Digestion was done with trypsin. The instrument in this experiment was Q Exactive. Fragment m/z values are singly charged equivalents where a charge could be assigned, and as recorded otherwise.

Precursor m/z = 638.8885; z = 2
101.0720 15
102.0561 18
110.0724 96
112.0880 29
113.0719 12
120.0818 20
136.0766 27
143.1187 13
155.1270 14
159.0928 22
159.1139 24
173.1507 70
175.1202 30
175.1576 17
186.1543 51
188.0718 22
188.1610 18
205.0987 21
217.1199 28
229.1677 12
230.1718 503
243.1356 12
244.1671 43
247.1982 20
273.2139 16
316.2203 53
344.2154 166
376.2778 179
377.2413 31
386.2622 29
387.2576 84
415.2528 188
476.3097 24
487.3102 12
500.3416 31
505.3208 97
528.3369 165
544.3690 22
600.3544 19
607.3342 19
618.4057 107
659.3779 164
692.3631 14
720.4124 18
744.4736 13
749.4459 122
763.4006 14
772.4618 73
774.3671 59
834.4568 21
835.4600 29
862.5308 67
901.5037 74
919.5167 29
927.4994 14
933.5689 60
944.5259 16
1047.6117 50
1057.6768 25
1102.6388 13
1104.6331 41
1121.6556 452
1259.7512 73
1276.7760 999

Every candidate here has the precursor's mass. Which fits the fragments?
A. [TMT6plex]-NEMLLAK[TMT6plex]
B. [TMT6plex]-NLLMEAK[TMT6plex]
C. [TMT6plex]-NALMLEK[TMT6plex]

C ([TMT6plex]-NALMLEK[TMT6plex]).

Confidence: 99%
Explained peaks: 376.2778 is y1 +K[TMT6plex]; 505.3208 is y2 +E; 618.4057 is y3 +L; 749.4459 is y4 +M; 862.5308 is y5 +L; 933.5689 is y6 +A; 344.2154 is b1 +[TMT6plex]-N; 415.2528 is b2 +A; 528.3369 is b3 +L; 659.3779 is b4 +M; 772.4618 is b5 +L; 901.5037 is b6 +E; 487.3102 is y2-H2O; 316.2203 is a1; 387.2576 is a2; 500.3416 is a3; 1276.7760 is prec; 102.0561 is imm. E; 230.1718 is cleaved tag